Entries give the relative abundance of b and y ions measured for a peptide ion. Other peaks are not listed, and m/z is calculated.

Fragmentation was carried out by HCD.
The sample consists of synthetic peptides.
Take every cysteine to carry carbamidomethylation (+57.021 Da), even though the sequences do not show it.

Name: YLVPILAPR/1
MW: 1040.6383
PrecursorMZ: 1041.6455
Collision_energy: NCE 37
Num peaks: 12
175.119 18 y1
272.172 43 y2
277.155 100 b2
343.209 16 y3
376.223 23 b3
456.293 16 y4
473.276 23 b4
586.360 8 b5
666.430 25 y6
699.444 5 b6
765.498 5 y7
878.582 3 y8

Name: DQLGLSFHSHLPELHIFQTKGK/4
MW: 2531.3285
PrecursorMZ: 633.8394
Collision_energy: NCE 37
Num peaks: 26
147.113 31 y1
204.134 34 y2
244.093 100 b2
332.229 12 y3
357.177 6 b3
414.198 5 b4
433.277 10 y4
479.777 14 y8 2+
536.319 11 y9 2+
561.336 7 y5
591.325 12 y15 3+
640.348 6 y16 3+
649.367 17 y11 2+
669.358 16 y17 3+
705.909 5 y12 2+
708.404 44 y6
726.060 12 y19 3+
763.755 7 y20 3+
817.954 9 y14 2+
821.488 30 y7
886.484 6 y15 2+
898.442 5 b8
958.547 16 y8
1071.631 6 y9
1200.674 8 y10
1297.726 31 y11

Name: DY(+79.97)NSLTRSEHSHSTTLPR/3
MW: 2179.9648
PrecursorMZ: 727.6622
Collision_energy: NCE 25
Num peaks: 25
175.119 8 y1
272.172 10 y2
359.064 12 b2
406.225 35 y7 2+
449.741 35 y8 2+
473.107 12 b3
486.303 14 y4
518.270 73 y9 2+
582.791 12 y10 2+
587.351 37 y5
626.307 29 y11 2+
642.256 55 b10 2+
674.383 86 y6
685.772 45 b11 2+
704.358 27 y12 2+
754.302 100 b12 2+
797.818 27 b13 2+
811.442 61 y7
854.940 22 y15 2+
898.474 33 y8
911.961 20 y16 2+
930.372 12 b7
955.407 22 b16 2+
1146.446 31 b9
1283.505 22 b10

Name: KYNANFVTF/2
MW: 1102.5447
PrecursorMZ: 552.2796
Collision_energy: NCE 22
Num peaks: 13
166.086 50 y1
267.134 100 y2
366.202 3 y3
369.682 7 b6 2+
406.208 1 b3
419.216 10 b7 2+
469.740 37 b8 2+
477.246 2 b4
513.271 2 y4
591.289 7 b5
738.357 27 b6
837.425 95 b7
938.473 48 b8

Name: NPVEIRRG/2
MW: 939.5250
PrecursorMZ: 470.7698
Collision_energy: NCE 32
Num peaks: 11
212.103 15 b2
232.140 13 y2
251.166 15 y4 2+
311.171 25 b3
365.222 9 y6 2+
413.748 100 y7 2+
433.254 14 b7 2+
440.214 6 b4
501.326 22 y4
630.368 22 y5
729.437 14 y6

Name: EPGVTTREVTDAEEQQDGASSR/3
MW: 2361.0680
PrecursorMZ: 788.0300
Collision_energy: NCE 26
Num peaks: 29
175.119 11 y1
262.151 14 y2
349.183 37 y3
360.667 11 y7 2+
420.220 6 y4
424.696 9 y8 2+
477.242 60 y5
489.218 6 y9 2+
592.269 100 y6
628.810 11 b12 2+
693.331 9 b13 2+
720.327 97 y7
741.389 9 b7
757.852 11 b14 2+
821.881 6 b15 2+
848.386 91 y8
889.401 9 y16 2+
939.925 11 y17 2+
969.500 9 b9
977.428 69 y9
990.449 60 y18 2+
1068.494 31 y20 2+
1106.471 29 y10
1177.508 14 y11
1185.575 9 b11
1256.612 6 b12
1292.535 14 y12
1385.654 14 b13
1514.697 9 b14